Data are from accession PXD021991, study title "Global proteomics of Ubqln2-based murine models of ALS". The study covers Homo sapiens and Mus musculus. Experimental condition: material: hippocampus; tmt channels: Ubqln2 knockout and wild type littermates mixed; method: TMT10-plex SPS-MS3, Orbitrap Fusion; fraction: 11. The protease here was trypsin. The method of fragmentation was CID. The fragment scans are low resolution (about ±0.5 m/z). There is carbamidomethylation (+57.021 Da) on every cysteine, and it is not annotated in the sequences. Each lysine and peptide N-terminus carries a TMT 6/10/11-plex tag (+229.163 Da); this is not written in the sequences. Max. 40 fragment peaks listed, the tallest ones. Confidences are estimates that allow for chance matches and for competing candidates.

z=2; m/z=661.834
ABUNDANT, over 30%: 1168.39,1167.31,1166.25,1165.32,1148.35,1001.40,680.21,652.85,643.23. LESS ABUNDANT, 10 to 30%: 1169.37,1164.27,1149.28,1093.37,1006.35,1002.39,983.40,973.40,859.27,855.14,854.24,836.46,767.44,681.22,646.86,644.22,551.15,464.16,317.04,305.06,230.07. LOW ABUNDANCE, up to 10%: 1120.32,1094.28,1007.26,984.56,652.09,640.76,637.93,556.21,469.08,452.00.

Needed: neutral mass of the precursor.
1321.653 Da; that is (m/z − 1.00728) times 2.

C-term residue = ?
Arginine (R)

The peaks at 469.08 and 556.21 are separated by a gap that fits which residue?
With a residue mass of 87.03, serine (S) matches the gap of 87.13.

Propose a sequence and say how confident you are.
SFSESSFFR
Chance of being right: 0.99

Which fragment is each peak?
469.08  y3
556.21  y4
643.23  y5
859.27  y7
1006.35  y8
317.04  b1
464.16  b2
551.15  b3
680.21  b4
854.24  b6
1001.40  b7
1148.35  b8
305.06  y2-NH3
452.00  y3-NH3
983.40  b7-H2O
973.40  a7
1120.32  a8
652.85  precursor-H2O++
644.22  y5 iso1
681.22  b4 iso1
855.14  b6 iso1
984.56  b7-H2O iso1
1002.39  b7 iso1
1007.26  y8 iso1
1149.28  b8 iso1

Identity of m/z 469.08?
The peak at m/z 469.08 is the ion y3, which here means the last 3 residues (FFR), charge 1+.

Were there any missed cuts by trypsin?
None.

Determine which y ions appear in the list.
y3, y4, y5, y7 and y8.

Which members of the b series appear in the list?
b1, b2, b3, b4, b6, b7 and b8.